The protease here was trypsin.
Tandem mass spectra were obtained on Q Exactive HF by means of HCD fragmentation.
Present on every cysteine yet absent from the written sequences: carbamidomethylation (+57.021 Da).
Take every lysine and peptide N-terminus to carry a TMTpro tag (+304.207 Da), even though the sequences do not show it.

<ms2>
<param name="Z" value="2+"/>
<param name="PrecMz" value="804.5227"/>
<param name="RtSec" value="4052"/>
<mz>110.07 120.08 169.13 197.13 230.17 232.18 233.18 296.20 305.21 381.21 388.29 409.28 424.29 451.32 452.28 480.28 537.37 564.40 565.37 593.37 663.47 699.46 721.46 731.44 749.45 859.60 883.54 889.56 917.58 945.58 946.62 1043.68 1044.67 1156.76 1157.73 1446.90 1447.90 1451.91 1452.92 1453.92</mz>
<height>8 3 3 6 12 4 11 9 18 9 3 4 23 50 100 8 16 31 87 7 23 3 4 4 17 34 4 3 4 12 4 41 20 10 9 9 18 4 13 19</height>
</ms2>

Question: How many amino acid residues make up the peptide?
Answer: Length: 9 residues.

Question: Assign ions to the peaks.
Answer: 451.32 y1 +K, 564.40 y2 +I, 663.47 y3 +V, 859.60 y5 +PV, 946.62 y6 +S, 1043.68 y7 +P, 1156.76 y8 +L, 452.28 b1 +F, 565.37 b2 +L, 749.45 b4 +PS, 945.58 b6 +PV, 1157.73 b8 +VI, 731.44 b4-H2O, 424.29 a1, 537.37 a2, 721.46 a4, 917.58 a6, 169.13 int PV-CO, 197.13 int PV, 296.20 int PVV, 381.21 int PSPV, 409.28 int PVVI, 480.28 int PSPVV, 593.37 int PSPVVI, 120.08 imm F, 305.21 whole tag

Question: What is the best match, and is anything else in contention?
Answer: FLPSPVVIK (high, 99%)

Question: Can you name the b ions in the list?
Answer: b1, b2, b4, b6 and b8.

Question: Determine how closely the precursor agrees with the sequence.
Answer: Calculated m/z: 804.5226; error: +0.1 ppm.